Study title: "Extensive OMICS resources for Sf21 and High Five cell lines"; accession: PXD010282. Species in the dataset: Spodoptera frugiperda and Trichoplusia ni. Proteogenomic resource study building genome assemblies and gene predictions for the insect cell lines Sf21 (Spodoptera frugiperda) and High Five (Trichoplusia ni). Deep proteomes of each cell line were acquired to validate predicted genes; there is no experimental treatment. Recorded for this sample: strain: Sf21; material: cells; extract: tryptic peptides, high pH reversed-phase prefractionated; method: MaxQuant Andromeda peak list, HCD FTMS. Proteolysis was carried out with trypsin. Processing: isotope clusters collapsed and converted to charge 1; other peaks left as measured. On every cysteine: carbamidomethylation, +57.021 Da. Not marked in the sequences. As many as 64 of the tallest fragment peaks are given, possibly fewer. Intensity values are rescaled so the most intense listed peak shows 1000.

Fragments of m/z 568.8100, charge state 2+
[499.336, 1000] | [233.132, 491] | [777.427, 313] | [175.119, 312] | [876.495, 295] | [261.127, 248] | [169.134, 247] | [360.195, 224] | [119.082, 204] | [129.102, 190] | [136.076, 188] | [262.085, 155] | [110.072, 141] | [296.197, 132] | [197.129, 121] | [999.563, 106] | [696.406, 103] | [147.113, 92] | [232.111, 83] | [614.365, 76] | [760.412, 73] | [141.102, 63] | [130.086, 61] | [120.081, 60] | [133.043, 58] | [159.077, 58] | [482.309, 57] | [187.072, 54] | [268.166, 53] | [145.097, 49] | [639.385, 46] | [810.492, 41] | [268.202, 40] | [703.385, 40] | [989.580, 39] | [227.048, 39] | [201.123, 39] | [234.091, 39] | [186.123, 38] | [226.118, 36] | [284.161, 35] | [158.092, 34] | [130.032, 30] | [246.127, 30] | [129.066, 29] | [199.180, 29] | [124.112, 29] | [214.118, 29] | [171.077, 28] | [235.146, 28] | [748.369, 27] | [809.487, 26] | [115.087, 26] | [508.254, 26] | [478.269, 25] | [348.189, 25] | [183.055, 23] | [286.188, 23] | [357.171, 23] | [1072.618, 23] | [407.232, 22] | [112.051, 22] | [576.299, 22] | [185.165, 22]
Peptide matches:
  M(+15.99)LVYDPVKR (prob. 99%)
Chemical formula: C51H85N13O14S; Monoisotopic mass: 1135.6060 Da; Precursor mass error: -0.5 ppm; Backbone bonds with an ion: 6 of 8
Assignments: 136.076 imm(Y) | 158.092 y1-NH3 | 175.119 y1 | 197.129 b2-CH4SO | 233.132 a2 | 261.127 b2 | 286.188 y2-NH3 | 296.197 b3-CH4SO | 360.195 b3 | 482.309 y4-NH3 | 499.336 y4 | 614.365 y5 | 777.427 y6 | 876.495 y7 | 989.580 y8